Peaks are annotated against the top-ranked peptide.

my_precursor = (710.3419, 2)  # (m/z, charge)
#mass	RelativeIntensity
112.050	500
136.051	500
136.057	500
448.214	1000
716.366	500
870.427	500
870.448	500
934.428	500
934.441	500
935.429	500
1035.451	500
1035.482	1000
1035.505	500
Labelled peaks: y4 (448.214), y10 (934.428), y11 +T (1035.482), y10-CH4SO (870.427), y10 iso1 (935.429)
Call: AAEITGAAESAM[Oxidation]GPK (uncertain)
Observed mass: 1418.669 Da

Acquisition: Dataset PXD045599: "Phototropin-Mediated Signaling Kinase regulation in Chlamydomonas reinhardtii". The sample was obtained from Chlamydomonas reinhardtii. Digestion: trypsin. Data acquired on TripleTOF 5600.